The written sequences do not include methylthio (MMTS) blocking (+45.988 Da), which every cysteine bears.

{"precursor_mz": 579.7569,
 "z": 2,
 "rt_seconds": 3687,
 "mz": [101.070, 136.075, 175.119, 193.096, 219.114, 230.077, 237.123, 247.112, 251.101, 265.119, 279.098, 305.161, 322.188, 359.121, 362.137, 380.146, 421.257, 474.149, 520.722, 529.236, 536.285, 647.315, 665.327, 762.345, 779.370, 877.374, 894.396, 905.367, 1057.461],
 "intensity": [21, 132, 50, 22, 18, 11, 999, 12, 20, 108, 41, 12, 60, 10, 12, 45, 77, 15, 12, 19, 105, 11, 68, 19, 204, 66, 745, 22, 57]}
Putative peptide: TYDNEDVFR
Conf.: 0.99
Runners-up: -
Mods: none
Elemental formula: C50H71N13O19
Intensity explained: 97%
Cleavages seen: 8 of 8
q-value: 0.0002
From protein: Myoglobin-1 (myb-1, G3C8V8)
Residues: 99-107
Organism: Heligmosomoides polygyrus
Observed mass: 1157.499 Da
Order not shown by the fragments: none
Fragment annotation:
- imm(Y), 136.08
- y1, 175.12
- int(DN), 230.08
- a2, 237.12
- int(YD-28), 251.10
- b2, 265.12
- int(YD), 279.10
- y2-17, 305.16
- y2, 322.19
- int(DNE), 359.12
- b3-18, 362.14
- b3, 380.15
- y3, 421.26
- int(DNED), 474.15
- y8-17^2, 520.72
- y8^2, 529.24
- y4, 536.29
- y5-18, 647.32
- y5, 665.33
- y6-17, 762.35
- y6, 779.37
- y7-17, 877.37
- y7, 894.40
- y8, 1057.46

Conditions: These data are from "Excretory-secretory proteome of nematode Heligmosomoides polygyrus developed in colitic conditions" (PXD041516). This sample is of Heligmosomoides polygyrus bakeri origin. Sample details: material: excretory-secretory products; time: L4 stage (6 days post infection). Digestion of the proteins employed trypsin. The experiment used LTQ Orbitrap Elite as its mass spectrometer.